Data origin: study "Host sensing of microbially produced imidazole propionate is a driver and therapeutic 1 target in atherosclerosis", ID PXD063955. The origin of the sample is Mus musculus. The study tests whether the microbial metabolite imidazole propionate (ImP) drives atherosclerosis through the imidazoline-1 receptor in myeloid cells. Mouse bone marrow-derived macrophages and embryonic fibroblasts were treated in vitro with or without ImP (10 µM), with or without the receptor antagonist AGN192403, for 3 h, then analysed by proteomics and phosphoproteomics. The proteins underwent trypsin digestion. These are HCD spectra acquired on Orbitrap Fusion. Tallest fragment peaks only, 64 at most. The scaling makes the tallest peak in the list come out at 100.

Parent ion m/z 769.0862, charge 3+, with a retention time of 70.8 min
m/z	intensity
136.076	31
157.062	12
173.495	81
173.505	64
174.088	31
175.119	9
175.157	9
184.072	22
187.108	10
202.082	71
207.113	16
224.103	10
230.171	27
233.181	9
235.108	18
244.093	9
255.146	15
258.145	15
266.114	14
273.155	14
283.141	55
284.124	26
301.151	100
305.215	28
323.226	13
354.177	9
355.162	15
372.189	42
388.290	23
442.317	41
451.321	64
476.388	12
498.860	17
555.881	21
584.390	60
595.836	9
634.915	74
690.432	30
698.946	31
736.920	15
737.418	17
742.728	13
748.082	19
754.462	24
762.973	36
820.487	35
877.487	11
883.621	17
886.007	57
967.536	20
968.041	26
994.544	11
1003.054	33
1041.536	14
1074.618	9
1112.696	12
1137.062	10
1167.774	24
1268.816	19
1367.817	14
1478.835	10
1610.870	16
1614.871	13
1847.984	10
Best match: NSVAYMDQQTGNLK[TMTpro]K[TMTpro]
Certainty: 99%
Formula: C87[13C]14H167N23[15N]4O31S; Monoisotopic mass: 2304.2393 Da; Precursor mass error: -1.1 ppm; Share of listed intensity explained: 71%; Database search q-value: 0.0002; Source protein: Collagen alpha-1(I) chain (Col1a1, P11087); Organism: Mus musculus; Measured neutral mass: 2304.237 Da; Residues whose order the peaks leave open: N1-S2
Fragment ions: {"136.076": "Imm-Y", "174.088": "a2", "184.072": "b2-H2O", "187.108": "int. SV", "202.082": "b2", "207.113": "int. AY-CO", "235.108": "int. AY", "244.093": "int. DQ", "258.145": "int. SVA", "273.155": "a3", "283.141": "b3-H2O", "284.124": "b3-NH3", "301.151": "b3", "305.215": "intact tag", "354.177": "b4-H2O", "355.162": "b4-NH3", "372.189": "b4", "442.317": "y2^2", "451.321": "y1", "498.860": "y3^2", "555.881": "y4^2", "584.390": "y5^2", "634.915": "y6^2", "690.432": "y7-NH3^2", "698.946": "y7^2", "754.462": "y8-NH3^2", "762.973": "y8^2", "820.487": "y9^2", "877.487": "y10-NH3^2", "883.621": "y2", "886.007": "y10^2", "967.536": "y11^2", "968.041": "y11^2 13C", "994.544": "y12-NH3^2", "1003.054": "y12^2", "1167.774": "y5", "1268.816": "y6"}